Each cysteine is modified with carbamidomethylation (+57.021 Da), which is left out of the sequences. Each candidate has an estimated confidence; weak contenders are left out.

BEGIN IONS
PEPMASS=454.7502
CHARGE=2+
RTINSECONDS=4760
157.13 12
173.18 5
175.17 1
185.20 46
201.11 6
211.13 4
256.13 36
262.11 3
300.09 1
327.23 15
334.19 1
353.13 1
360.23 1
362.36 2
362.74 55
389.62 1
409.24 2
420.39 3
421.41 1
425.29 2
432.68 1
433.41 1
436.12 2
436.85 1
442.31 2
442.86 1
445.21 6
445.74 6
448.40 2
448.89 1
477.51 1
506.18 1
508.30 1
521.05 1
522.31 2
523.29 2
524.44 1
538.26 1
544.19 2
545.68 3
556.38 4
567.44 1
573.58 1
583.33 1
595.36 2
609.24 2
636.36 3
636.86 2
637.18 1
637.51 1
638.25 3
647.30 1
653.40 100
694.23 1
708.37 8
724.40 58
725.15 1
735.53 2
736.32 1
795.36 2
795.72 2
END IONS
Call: LAAPFFSR
Certainty: near certain
Other candidates: -
Mods: none
Monoisotopic mass: 907.4916 Da
Mass error: -6.3 ppm
Matched intensity: 78%
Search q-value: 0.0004
Taxon: Prymnesium parvum
Precursor neutral mass: 907.486 Da
Residues the ladder does not order: S7-R8
Fragment assignments: 653.40 y5, 724.40 y6, 362.74 y6^2, 185.20 b2, 256.13 b3, 327.23 y5^2, 157.13 a2 or y1-H2O, 445.74 precursor-H2O^2, 556.38 y4, 262.11 y2, 636.36 y5-NH3, 795.36 y7, 409.24 y3

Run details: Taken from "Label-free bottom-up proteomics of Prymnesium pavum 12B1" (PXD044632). The origin of the sample is Prymnesium parvum. Sample conditions: strain: 12B1; material: lyophilized cell pellet; extract: tryptic peptides (urea/SDS lysate). Digestion: trypsin. The instrument in this experiment was Orbitrap Fusion; ions were fragmented by CID. Fragment masses are of low resolution, good to about 0.5 m/z.